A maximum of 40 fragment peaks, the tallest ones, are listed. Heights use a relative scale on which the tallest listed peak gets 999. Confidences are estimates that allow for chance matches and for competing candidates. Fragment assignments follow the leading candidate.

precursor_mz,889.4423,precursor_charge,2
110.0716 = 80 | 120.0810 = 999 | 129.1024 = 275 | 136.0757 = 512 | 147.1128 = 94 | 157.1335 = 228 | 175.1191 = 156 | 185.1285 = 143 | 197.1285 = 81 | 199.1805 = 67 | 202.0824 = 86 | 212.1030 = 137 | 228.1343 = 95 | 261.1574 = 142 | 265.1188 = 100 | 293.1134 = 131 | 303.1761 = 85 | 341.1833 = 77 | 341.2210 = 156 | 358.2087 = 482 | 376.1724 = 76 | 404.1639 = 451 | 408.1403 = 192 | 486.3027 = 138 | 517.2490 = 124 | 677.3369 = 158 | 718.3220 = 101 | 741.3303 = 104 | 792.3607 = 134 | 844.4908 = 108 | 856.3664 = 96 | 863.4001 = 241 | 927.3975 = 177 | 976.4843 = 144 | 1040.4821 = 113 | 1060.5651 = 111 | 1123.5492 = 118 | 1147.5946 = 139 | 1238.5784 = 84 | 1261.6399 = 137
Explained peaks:
147.1128	y1 +K
261.1574	y2 +N
358.2087	y3 +P
486.3027	y4 +K
844.4908	y8
1060.5651	y10 +SE
1147.5946	y11 +S
1261.6399	y12 +N
404.1639	b3 +C[+39.9949]LF
517.2490	b4 +L
718.3220	b6 +NS
129.1024	y1-H2O
341.1833	y3-NH3
376.1724	a3
202.0824	int(NS)
212.1030	int(PN)
228.1343	int(LN)
120.0810	F immonium
Best candidate: C[+39.9949]LFLNSSEGSTLKPNK [moderate]

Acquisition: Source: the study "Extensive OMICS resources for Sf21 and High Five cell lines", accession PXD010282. The study's record names Spodoptera frugiperda and Trichoplusia ni. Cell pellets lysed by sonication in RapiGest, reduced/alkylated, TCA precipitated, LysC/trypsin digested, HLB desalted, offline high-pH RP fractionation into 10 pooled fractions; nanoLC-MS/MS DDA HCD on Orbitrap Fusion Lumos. Sample conditions: strain: Sf21; material: cells; extract: tryptic peptides, high pH reversed-phase prefractionated; method: MaxQuant Andromeda peak list, HCD FTMS. For digestion, trypsin was used. Charge deconvolution was applied to those fragments whose charge was readable.